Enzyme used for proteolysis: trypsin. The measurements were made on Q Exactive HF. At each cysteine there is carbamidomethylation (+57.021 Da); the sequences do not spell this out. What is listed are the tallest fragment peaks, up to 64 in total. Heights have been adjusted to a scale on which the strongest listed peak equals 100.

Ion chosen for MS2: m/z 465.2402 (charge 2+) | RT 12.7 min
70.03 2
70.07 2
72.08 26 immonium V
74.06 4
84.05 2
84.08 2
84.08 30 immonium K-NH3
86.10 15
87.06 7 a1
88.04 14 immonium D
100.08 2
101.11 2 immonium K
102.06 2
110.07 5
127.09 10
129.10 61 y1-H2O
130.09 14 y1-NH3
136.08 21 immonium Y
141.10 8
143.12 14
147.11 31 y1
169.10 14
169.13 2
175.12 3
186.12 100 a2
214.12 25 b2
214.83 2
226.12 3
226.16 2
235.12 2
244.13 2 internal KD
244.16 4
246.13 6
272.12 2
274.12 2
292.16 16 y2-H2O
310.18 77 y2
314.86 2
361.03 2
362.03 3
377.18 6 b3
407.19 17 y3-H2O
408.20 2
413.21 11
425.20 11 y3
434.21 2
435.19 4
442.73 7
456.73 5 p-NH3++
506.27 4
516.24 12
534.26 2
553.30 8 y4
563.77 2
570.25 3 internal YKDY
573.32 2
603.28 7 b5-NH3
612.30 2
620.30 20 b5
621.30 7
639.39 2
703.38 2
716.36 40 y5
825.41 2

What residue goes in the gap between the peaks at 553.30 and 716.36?
A difference of 163.06 is observed; it matches tyrosine (Y), residue mass 163.06.

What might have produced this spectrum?
NVYKDYK
Conf.: confident, 99%